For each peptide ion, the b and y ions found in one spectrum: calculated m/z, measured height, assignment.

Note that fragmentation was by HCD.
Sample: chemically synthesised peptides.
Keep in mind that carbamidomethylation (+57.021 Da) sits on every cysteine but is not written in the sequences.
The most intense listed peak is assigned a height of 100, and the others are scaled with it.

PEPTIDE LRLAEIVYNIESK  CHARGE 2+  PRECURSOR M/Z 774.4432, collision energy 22
ion at 147.113, 13 y1
ion at 234.145, 100 y2
ion at 270.192, 8 b2
ion at 363.187, 27 y3
ion at 383.277, 4 b3
ion at 476.271, 9 y4
ion at 536.811, 11 b9 2+
ion at 583.356, 14 b5
ion at 590.314, 11 y5
ion at 593.353, 14 b10 2+
ion at 657.874, 12 b11 2+
ion at 696.440, 11 b6
ion at 701.390, 6 b12 2+
ion at 753.378, 25 y6
ion at 795.509, 32 b7
ion at 852.446, 8 y7
ion at 958.572, 13 b8
ion at 965.530, 8 y8
ion at 1072.615, 17 b9
ion at 1185.699, 23 b10
ion at 1278.694, 10 y11
ion at 1314.742, 76 b11
ion at 1401.774, 12 b12

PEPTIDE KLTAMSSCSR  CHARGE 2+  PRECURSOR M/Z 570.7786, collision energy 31
ion at 175.119, 7 y1
ion at 242.186, 12 b2
ion at 262.151, 1 y2
ion at 343.234, 3 b3
ion at 414.271, 3 b4
ion at 422.182, 2 y3
ion at 509.214, 5 y4
ion at 545.312, 1 b5
ion at 596.246, 21 y5
ion at 727.286, 25 y6
ion at 798.323, 30 y7
ion at 899.371, 100 y8
ion at 1012.455, 42 y9

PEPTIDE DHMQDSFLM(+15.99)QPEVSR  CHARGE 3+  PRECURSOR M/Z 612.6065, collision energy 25
ion at 175.119, 2 y1
ion at 253.093, 4 b2
ion at 262.151, 6 y2
ion at 294.161, 27 y5 2+
ion at 357.629, 1 b6 2+
ion at 358.190, 1 y6 2+
ion at 361.219, 5 y3
ion at 384.134, 3 b3
ion at 431.163, 5 b7 2+
ion at 431.708, 12 y7 2+
ion at 487.705, 15 b8 2+
ion at 488.250, 4 y8 2+
ion at 490.262, 5 y4
ion at 512.192, 2 b4
ion at 561.223, 18 b9 2+
ion at 587.315, 100 y5
ion at 625.252, 3 b10 2+
ion at 627.219, 5 b5
ion at 714.251, 13 b6
ion at 715.373, 41 y6
ion at 861.320, 39 b7
ion at 862.409, 20 y7
ion at 974.404, 43 b8
ion at 1121.439, 14 b9
ion at 1249.498, 7 b10

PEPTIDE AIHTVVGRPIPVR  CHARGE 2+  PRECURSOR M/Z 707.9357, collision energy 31
ion at 175.119, 100 y1
ion at 322.187, 31 b3
ion at 371.240, 13 y3
ion at 423.235, 16 b4
ion at 522.303, 11 b5
ion at 581.377, 25 y5
ion at 615.875, 33 y11 2+
ion at 621.372, 14 b6
ion at 834.494, 13 b8
ion at 893.568, 10 y8
ion at 1044.631, 12 b10
ion at 1093.684, 7 y10

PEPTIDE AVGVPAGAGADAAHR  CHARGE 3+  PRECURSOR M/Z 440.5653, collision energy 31
ion at 156.593, 1 y2 2+
ion at 171.113, 25 b2
ion at 175.119, 7 y1
ion at 192.111, 1 y3 2+
ion at 227.630, 1 y4 2+
ion at 228.134, 37 b3
ion at 285.143, 1 y5 2+
ion at 312.178, 4 y2
ion at 320.662, 1 y6 2+
ion at 327.203, 5 b4
ion at 349.172, 3 y7 2+
ion at 383.215, 4 y3
ion at 384.691, 2 y8 2+
ion at 413.202, 10 y9 2+
ion at 424.255, 1 b5
ion at 448.720, 9 y10 2+
ion at 454.252, 13 y4
ion at 497.247, 100 y11 2+
ion at 546.781, 1 y12 2+
ion at 569.279, 9 y5
ion at 575.292, 1 y13 2+
ion at 640.316, 5 y6
ion at 697.338, 21 y7
ion at 768.375, 6 y8
ion at 825.396, 31 y9
ion at 896.433, 18 y10
ion at 993.486, 3 y11

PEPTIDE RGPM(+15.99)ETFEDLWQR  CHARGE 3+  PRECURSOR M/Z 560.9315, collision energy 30
ion at 175.119, 39 y1
ion at 214.130, 12 b2
ion at 229.613, 4 b4 2+
ion at 245.132, 5 y3 2+
ion at 294.134, 12 b5 2+
ion at 303.178, 28 y2
ion at 344.658, 18 b6 2+
ion at 458.218, 40 b4
ion at 489.257, 100 y3
ion at 497.243, 5 y7 2+
ion at 587.261, 33 b5
ion at 602.341, 52 y4
ion at 688.308, 69 b6
ion at 717.368, 89 y5
ion at 835.377, 31 b7
ion at 846.410, 88 y6
ion at 993.479, 39 y7
ion at 1079.446, 37 b9

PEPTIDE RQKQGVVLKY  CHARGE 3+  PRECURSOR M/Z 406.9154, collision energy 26
ion at 182.081, 100 y1
ion at 207.135, 2 b3 2+
ion at 261.668, 2 y4 2+
ion at 271.164, 27 b4 2+
ion at 285.167, 21 b2
ion at 299.675, 10 b5 2+
ion at 310.176, 38 y2
ion at 349.209, 19 b6 2+
ion at 398.743, 29 b7 2+
ion at 403.742, 5 y7 2+
ion at 413.262, 71 b3
ion at 423.260, 26 y3
ion at 455.285, 39 b8 2+
ion at 519.333, 87 b9 2+
ion at 522.329, 40 y4
ion at 541.320, 13 b4
ion at 598.342, 9 b5
ion at 621.397, 8 y5
ion at 678.419, 32 y6
ion at 697.410, 15 b6
ion at 796.479, 26 b7
ion at 806.477, 3 y7
ion at 909.563, 33 b8

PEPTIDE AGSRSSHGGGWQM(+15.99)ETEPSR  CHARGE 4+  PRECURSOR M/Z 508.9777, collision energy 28
ion at 129.066, 3 b2
ion at 175.119, 7 y1
ion at 180.106, 10 y3 2+
ion at 262.151, 4 y2
ion at 295.151, 2 y5 2+
ion at 342.165, 11 b7 2+
ion at 347.493, 4 b11 3+
ion at 359.204, 100 y3
ion at 359.672, 1 y6 2+
ion at 370.675, 4 b8 2+
ion at 390.180, 15 b12 3+
ion at 399.186, 3 b9 2+
ion at 427.697, 10 b10 2+
ion at 433.190, 11 y7 2+
ion at 439.191, 32 b13 3+
ion at 459.231, 1 b5
ion at 482.206, 4 b14 3+
ion at 488.246, 49 y4
ion at 515.888, 11 b15 3+
ion at 520.736, 35 b11 2+
ion at 546.263, 4 b6
ion at 558.902, 1 b16 3+
ion at 584.766, 91 b12 2+
ion at 589.294, 65 y5
ion at 658.283, 23 b13 2+
ion at 683.322, 4 b7
ion at 718.337, 28 y6
ion at 722.805, 13 b14 2+
ion at 740.343, 2 b8
ion at 773.329, 5 b15 2+
ion at 837.850, 2 b16 2+
ion at 854.386, 1 b10
ion at 865.372, 6 y7
ion at 1040.466, 2 b11

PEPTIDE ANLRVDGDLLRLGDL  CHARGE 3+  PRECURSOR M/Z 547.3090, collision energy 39
ion at 132.102, 35 y1
ion at 186.087, 26 b2
ion at 228.140, 3 b4 2+
ion at 247.129, 14 y2
ion at 299.171, 3 b3
ion at 304.150, 3 y3
ion at 417.234, 4 y4
ion at 421.212, 6 b8 2+
ion at 455.272, 14 b4
ion at 477.754, 1 b9 2+
ion at 554.341, 3 b5
ion at 573.336, 69 y5
ion at 612.346, 17 b11 2+
ion at 668.888, 2 b12 2+
ion at 669.368, 28 b6
ion at 671.378, 23 y12 2+
ion at 686.420, 90 y6
ion at 697.399, 7 b13 2+
ion at 726.389, 6 b7
ion at 727.920, 27 y13 2+
ion at 754.913, 49 b14 2+
ion at 784.941, 16 y14 2+
ion at 799.504, 26 y7
ion at 841.416, 100 b8
ion at 914.531, 4 y8
ion at 954.500, 13 b9
ion at 971.552, 10 y9
ion at 1067.584, 4 b10
ion at 1086.579, 4 y10
ion at 1185.647, 3 y11

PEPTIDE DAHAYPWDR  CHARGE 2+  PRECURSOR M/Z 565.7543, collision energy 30
ion at 175.119, 26 y1
ion at 187.071, 1 b2
ion at 324.130, 63 b3
ion at 395.167, 40 b4
ion at 472.722, 97 y7 2+
ion at 476.225, 1 y3
ion at 508.241, 17 y8 2+
ion at 558.231, 18 b5
ion at 573.278, 73 y4
ion at 736.341, 75 y5
ion at 807.378, 100 y6
ion at 944.437, 6 y7
ion at 956.390, 2 b8

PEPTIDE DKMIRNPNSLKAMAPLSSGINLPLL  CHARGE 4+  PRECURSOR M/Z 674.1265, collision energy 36
ion at 132.102, 47 y1
ion at 244.129, 8 b2
ion at 245.186, 35 y2
ion at 342.239, 100 y3
ion at 375.170, 4 b3
ion at 455.323, 4 y4
ion at 488.254, 2 b4
ion at 524.278, 4 b14 3+
ion at 528.766, 3 b9 2+
ion at 556.629, 12 b15 3+
ion at 585.308, 10 b10 2+
ion at 594.324, 10 b16 3+
ion at 623.334, 8 b17 3+
ion at 644.355, 6 b5
ion at 649.356, 7 b11 2+
ion at 652.345, 7 b18 3+
ion at 671.352, 13 b19 3+
ion at 684.874, 10 b12 2+
ion at 747.061, 3 b21 3+
ion at 750.395, 10 b13 2+
ion at 758.398, 5 b6
ion at 784.756, 8 b22 3+
ion at 785.913, 22 b14 2+
ion at 834.440, 5 b15 2+
ion at 890.982, 13 b16 2+
ion at 934.498, 8 b17 2+
ion at 969.493, 5 b8
ion at 978.014, 6 b18 2+
ion at 1006.524, 41 b19 2+
ion at 1063.066, 6 b20 2+
ion at 1120.088, 10 b21 2+
ion at 1169.609, 4 b10
ion at 1176.630, 2 b22 2+